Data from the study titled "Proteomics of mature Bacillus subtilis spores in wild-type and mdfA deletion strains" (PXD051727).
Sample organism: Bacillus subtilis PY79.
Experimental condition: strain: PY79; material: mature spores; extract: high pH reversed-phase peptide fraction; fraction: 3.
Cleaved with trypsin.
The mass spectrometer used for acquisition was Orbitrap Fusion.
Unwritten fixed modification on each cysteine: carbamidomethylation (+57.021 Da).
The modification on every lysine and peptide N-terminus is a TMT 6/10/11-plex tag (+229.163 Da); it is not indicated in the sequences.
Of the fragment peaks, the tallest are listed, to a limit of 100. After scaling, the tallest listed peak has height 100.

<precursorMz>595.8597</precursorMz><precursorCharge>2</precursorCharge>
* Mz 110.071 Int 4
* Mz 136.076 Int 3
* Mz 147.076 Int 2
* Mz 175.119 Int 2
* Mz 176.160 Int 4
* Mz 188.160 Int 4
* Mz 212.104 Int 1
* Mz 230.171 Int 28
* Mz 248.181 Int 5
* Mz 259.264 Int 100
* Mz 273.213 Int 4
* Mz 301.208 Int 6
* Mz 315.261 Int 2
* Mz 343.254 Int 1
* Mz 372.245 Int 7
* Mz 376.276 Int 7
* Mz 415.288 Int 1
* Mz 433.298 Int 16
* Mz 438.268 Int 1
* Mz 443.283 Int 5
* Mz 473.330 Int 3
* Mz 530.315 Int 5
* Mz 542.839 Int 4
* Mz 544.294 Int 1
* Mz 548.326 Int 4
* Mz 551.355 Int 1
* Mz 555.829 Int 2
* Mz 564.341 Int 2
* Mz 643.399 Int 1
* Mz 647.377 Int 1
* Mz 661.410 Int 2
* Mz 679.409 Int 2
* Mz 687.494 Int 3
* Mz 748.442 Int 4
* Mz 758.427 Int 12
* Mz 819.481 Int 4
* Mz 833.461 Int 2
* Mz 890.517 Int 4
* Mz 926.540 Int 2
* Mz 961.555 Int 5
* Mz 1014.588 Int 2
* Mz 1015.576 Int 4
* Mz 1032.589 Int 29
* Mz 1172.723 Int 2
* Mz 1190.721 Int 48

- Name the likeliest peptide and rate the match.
  AAASLDGK (prob. 0.99)

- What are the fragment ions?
  1190.721: precursor, 230.171: intact tag, 433.298: y2, 758.427: b6, 372.245: b2, 376.276: y1, 301.208: b1, 530.315: b4, 443.283: b3, 273.213: a1, 548.326: y3, 819.481: y6, 890.517: y7, 748.442: y5, 661.410: y4, 415.288: a3, 643.399: b5